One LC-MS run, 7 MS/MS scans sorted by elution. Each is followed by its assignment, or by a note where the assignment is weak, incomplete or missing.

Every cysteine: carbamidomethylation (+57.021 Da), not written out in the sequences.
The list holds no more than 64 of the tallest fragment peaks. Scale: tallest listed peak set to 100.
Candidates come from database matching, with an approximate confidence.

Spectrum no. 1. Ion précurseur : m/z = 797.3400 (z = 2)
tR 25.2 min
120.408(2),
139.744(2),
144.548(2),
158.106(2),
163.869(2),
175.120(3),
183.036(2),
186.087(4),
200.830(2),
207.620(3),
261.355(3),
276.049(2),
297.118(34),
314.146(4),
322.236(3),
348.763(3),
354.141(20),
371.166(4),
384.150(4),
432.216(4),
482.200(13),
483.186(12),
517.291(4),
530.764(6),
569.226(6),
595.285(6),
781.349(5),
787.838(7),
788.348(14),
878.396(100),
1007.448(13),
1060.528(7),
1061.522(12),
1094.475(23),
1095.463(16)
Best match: QGQGQ[+0.9840]SEPGEYEQR
Probability correct: 95%
Could also be: none found
Residues whose order the peaks leave open: Q1-G2, G9-E10, E12-Q13
Assigned peaks:
- 175.120: y1
- 186.087: b2
- 297.118: b3-NH3
- 314.146: b3
- 354.141: b4-NH3
- 371.166: b4
- 432.216: y3
- 482.200: b5-H2O
- 483.186: b5-NH3
- 569.226: b6-H2O
- 595.285: y4
- 781.349: y6
- 788.348: p-H2O^2
- 878.396: y7
- 1007.448: y8
- 1094.475: y9

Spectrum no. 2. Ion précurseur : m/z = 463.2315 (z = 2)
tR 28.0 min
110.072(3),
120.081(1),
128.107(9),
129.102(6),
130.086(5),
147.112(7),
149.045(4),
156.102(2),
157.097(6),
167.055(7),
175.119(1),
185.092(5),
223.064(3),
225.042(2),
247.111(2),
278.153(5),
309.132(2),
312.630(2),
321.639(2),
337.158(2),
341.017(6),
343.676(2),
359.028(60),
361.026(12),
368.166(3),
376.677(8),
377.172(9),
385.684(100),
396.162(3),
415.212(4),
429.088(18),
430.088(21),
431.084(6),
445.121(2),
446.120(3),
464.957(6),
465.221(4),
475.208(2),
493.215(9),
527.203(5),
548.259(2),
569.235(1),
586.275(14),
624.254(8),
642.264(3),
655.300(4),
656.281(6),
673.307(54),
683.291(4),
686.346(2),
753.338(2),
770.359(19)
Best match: [+42.0106]-LPSGNHMK
Probability correct: 99%
Could also be: none found
Residues whose order the peaks leave open: G4-N5
Assigned peaks:
- 110.072: imm H
- 128.107: a1
- 129.102: y1-H2O
- 130.086: y1-NH3
- 147.112: y1
- 156.102: b1
- 157.097: int. PS-CO
- 185.092: int. PS
- 278.153: y2
- 309.132: int. GNH
- 337.158: y6^2
- 376.677: y7-H2O^2
- 377.172: y7-NH3^2
- 385.684: y7^2
- 396.162: int. SGNH
- 415.212: y3
- 493.215: int. PSGNH
- 586.275: y5
- 624.254: int. PSGNHM
- 655.300: y6-H2O
- 656.281: y6-NH3
- 673.307: y6
- 753.338: y7-NH3
- 770.359: y7

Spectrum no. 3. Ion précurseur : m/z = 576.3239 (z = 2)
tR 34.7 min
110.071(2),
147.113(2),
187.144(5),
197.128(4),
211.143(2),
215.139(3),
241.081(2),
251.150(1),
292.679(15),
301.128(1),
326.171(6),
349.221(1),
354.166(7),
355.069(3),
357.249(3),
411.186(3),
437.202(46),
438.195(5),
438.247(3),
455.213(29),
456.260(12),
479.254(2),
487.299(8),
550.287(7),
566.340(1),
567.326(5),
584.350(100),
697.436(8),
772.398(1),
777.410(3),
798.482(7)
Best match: [-17.0265]-QEITLPPSRK
Probability correct: 99%
Could also be: none found
Residues whose order the peaks leave open: Q1-E2, P7-R9
Assigned peaks:
- 147.113: y1
- 187.144: int. IT-CO
- 197.128: int. IT-H2O
- 211.143: int. LP
- 215.139: int. IT
- 241.081: b2
- 292.679: y5^2
- 326.171: a3
- 349.221: y6^2
- 354.166: b3
- 437.202: b4-H2O
- 438.247: int. PPSR
- 455.213: b4
- 487.299: y4
- 550.287: b5-H2O
- 566.340: y5-H2O
- 584.350: y5
- 697.436: y6
- 798.482: y7

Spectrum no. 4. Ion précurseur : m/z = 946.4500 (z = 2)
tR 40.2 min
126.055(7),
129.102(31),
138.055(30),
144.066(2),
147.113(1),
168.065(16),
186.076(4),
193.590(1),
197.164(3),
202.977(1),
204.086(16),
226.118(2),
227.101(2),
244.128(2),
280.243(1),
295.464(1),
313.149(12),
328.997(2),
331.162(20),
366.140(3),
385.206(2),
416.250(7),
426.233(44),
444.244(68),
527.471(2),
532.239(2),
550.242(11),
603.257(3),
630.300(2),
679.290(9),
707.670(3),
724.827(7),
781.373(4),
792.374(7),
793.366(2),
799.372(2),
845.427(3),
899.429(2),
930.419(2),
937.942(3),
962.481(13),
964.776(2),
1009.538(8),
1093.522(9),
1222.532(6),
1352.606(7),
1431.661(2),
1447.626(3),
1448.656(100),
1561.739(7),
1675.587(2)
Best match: SDKLPEEMGLLQ[+0.9840]GSSGDK
Probability correct: 99%
Could also be: none found
Residues whose order the peaks leave open: S1-D2, P5-E7, G9-L10, G13-D17
Assigned peaks:
- 129.102: y1-H2O
- 147.113: y1
- 227.101: int. PE
- 244.128: y2-H2O
- 313.149: b3-H2O
- 331.162: b3
- 416.250: a4
- 426.233: b4-H2O
- 444.244: b4
- 532.239: y6-H2O
- 550.242: y6
- 679.290: y7
- 724.827: y14^2
- 781.373: y15^2
- 792.374: y8
- 799.372: b7
- 845.427: y16^2
- 930.419: b8
- 937.942: p-NH3^2
- 962.481: y10
- 1093.522: y11
- 1448.656: y14
- 1561.739: y15

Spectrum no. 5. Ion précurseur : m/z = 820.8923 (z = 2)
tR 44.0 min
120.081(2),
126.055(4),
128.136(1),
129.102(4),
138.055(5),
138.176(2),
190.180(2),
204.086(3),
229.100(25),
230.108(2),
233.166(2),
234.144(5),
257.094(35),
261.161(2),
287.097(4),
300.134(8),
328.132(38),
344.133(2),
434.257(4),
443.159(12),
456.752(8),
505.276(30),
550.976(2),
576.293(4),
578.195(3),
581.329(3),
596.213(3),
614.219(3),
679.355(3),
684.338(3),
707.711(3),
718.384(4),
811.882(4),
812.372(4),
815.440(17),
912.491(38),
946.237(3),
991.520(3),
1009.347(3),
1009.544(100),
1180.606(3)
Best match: CLADGN[+0.9840]PPPHFSISK
Probability correct: 70%
Could also be: CLADGNPPPHFSISK isolated at M+1 (25%)
The 1 Da shift has two readings: isotope or deamidation.
Assigned peaks (top candidate):
- 120.081: imm F
- 129.102: y1-H2O
- 234.144: y2
- 434.257: y4
- 456.752: y8^2
- 505.276: y9^2
- 576.293: int. PPPHF
- 581.329: y5
- 614.219: b6-H2O
- 679.355: int. PPHFSI
- 684.338: y13^2
- 718.384: y6
- 811.882: p-H2O^2
- 812.372: p-NH3^2
- 815.440: y7
- 912.491: y8
- 1009.544: y9

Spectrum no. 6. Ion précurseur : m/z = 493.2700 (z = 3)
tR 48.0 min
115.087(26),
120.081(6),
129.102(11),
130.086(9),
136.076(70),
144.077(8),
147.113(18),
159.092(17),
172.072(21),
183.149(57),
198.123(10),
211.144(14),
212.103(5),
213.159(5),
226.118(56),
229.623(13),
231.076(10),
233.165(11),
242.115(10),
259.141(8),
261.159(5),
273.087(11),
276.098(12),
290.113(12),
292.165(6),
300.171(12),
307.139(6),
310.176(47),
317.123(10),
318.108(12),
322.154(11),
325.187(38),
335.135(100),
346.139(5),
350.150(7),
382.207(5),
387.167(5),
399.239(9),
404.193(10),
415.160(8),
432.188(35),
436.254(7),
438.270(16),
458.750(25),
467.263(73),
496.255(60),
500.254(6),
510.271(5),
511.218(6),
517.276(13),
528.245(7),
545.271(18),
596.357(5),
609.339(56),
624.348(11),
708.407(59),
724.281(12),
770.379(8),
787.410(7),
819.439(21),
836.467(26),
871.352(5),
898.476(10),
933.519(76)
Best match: NGYPIPQVIWYK
Probability correct: 90%
Could also be: none found
Residues whose order the peaks leave open: N1-G2
Assigned peaks:
- 129.102: y1-H2O
- 130.086: y1-NH3
- 136.076: imm Y
- 144.077: a2
- 147.113: y1
- 159.092: imm W
- 172.072: b2
- 183.149: int. PI-CO
- 198.123: int. PQ-CO
- 211.144: int. PI
- 213.159: int. VI
- 226.118: int. PQ
- 292.165: y2-H2O
- 300.171: int. IW
- 307.139: a3
- 310.176: y2
- 317.123: b3-H2O
- 318.108: b3-NH3
- 322.154: int. WY-CO
- 325.187: int. PQV
- 335.135: b3
- 350.150: int. WY
- 399.239: int. VIW
- 404.193: a4
- 415.160: b4-NH3
- 432.188: b4
- 436.254: int. PIPQ
- 438.270: int. IPQV
- 458.750: y7-NH3^2
- 467.263: y7^2
- 496.255: y3
- 517.276: a5
- 528.245: b5-NH3
- 545.271: b5
- 609.339: y4
- 624.348: int. PQVIW
- 708.407: y5
- 770.379: b7
- 787.410: int. PQVIWY
- 819.439: y6-NH3
- 836.467: y6
- 933.519: y7

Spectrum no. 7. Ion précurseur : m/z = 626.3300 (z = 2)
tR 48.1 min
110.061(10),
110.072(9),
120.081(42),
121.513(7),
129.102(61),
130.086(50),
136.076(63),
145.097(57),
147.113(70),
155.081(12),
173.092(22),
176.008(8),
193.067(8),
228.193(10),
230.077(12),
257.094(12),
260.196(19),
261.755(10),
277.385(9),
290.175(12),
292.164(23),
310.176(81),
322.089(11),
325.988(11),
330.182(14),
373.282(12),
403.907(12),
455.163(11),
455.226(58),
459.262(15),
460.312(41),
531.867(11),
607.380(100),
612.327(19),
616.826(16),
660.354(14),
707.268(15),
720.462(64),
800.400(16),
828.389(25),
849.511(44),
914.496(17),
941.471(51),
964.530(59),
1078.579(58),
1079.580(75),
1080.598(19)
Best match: ATNDEIFSILK isolated at M+1
Probability correct: 85%
Could also be: something else (15%)
Residues whose order the peaks leave open: A1-T2
Assigned peaks:
- 120.081: imm F
- 129.102: y1-H2O
- 130.086: y1-NH3
- 145.097: a2
- 147.113: y1
- 155.081: b2-H2O
- 173.092: b2
- 230.077: int. ND
- 260.196: y2
- 373.282: y3
- 460.312: y4
- 607.380: y5
- 616.826: p-H2O^2
- 720.462: y6
- 849.511: y7
- 964.530: y8
- 1078.579: y9
- 1079.580: y9 M+1

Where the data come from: Species sampled: Homo sapiens. Protein digestion was performed with trypsin. Fragmentation type: HCD.